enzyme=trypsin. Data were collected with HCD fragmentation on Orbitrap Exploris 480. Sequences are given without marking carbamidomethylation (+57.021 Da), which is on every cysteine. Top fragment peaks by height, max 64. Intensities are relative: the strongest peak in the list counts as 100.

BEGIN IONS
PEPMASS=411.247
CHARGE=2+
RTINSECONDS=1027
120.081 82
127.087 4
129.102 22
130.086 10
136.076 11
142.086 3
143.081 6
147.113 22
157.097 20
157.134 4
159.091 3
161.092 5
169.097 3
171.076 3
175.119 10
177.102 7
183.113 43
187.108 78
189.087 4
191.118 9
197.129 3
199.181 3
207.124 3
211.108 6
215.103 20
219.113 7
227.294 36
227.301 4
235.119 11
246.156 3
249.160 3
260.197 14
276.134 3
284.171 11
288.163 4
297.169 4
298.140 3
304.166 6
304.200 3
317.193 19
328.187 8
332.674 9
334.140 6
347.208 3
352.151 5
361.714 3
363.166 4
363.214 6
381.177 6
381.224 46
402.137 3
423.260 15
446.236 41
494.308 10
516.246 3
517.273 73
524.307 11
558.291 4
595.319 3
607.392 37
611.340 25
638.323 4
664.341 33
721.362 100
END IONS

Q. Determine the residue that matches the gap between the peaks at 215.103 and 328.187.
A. Delta = 113.084; match: leucine or isoleucine (L/I) (residue mass 113.084).

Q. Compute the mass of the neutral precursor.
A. The m/z less the proton mass (1.00728), all multiplied by 2, is 820.479 Da.

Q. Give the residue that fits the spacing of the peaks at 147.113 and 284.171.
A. A difference of 137.058 is observed; it matches histidine (H), residue mass 137.059.

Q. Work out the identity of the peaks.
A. 147.11 -> y1+ +K, 284.17 -> y2+ +H, 381.22 -> y3+ +P, 494.31 -> y4+ +L, 607.39 -> y5+ +L, 304.20 -> y5++, 215.10 -> b2+ +DV, 328.19 -> b3+ +L, 129.10 -> y1-H2O+, 130.09 -> y1-NH3+, 363.21 -> y3-H2O+, 423.26 -> b4-H2O+, 187.11 -> a2+

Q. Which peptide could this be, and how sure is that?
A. DVLLPHK
Match probability: 98%

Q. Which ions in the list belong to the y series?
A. y1, y2, y3, y4 and y5.

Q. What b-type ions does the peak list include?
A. b2 and b3.

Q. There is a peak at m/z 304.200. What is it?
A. mz=304.200; ion=y5++; description=the last 5 residues (LLPHK), charge 2+

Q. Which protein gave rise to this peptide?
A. Target of Nesh-SH3 (ABI3BP, Q7Z7G0), residues 579 to 585.